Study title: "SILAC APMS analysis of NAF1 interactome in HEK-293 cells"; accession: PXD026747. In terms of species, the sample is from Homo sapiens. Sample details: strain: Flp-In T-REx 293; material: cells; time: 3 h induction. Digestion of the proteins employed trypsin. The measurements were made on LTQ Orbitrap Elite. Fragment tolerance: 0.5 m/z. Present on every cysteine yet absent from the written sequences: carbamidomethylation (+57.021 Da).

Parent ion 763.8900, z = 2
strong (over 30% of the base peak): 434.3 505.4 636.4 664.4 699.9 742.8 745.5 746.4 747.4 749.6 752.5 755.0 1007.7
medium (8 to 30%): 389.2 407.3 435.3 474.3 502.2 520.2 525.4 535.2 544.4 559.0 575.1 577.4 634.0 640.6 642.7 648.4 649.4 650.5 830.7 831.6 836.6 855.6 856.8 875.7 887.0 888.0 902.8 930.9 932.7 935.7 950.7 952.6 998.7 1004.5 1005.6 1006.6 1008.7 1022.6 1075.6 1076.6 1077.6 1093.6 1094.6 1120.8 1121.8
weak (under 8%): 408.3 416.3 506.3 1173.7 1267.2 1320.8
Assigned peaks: y_4 = 434.3, y_5 = 505.4, y_6 = 636.4, y_7 = 749.6, y_8 = 836.6, y_9 = 950.7, y_10 = 1007.7, y_11 = 1120.8, y_12(2+) = 642.7, y_13(2+) = 699.9, b_3 = 407.3, b_4 = 520.2, b_5 = 577.4, b_9 = 1022.6, b_10 = 1093.6, y_4-H2O = 416.3, b_3-H2O = 389.2, b_4-H2O = 502.2, b_9-H2O = 1004.5, b_9-NH3 = 1005.6, b_10-H2O = 1075.6, b_10-NH3 = 1076.6, b_11-NH3 = 1173.7, p-H2O(2+) = 755.0, y_4 iso1 = 435.3, y_5 iso1 = 506.3, b_9-NH3 iso1 = 1006.6, y_10 iso1 = 1008.7, b_10-NH3 iso1 = 1077.6, b_10 iso1 = 1094.6, y_11 iso1 = 1121.8
Proposed sequence: ENYLGNSLMAPVGR(+6) (very high)
Mods: a heavy SILAC label on R14 | Elemental formula: C59[13C]6H105N19O21S | Calculated mass: 1525.7654 Da | Backbone bonds with an ion: 10 of 13 | Protein: Multiple myeloma tumor-associated protein 2 (MMTAG2, Q9BU76) | Protein's organism: Homo sapiens | Order not shown by the fragments: P11-R14